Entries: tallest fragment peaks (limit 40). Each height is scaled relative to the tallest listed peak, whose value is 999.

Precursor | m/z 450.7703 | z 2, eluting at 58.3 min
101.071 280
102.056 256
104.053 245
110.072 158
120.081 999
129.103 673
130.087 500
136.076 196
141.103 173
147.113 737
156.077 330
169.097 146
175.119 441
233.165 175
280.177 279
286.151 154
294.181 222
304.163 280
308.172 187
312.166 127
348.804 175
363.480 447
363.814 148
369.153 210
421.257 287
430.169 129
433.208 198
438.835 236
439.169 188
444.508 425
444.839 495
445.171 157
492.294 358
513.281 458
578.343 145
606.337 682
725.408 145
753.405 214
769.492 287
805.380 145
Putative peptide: MGLK[+57.0215]GPLK
Certainty: very weak, 35%
Close rivals: other, moderate, 65%
Precursor neutral mass: 899.526 Da
Ion assignments:
- 104.05: immonium M
- 129.10: y1-H2O
- 130.09: y1-NH3
- 147.11: y1
- 312.17: b6-H2O++
- 769.49: y7

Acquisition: Sample details: organism: Gallus gallus; fraction: high-pH fraction 7. Peptides were produced with trypsin as the protease. Mass spectrometer Q Exactive, fragmentation HCD.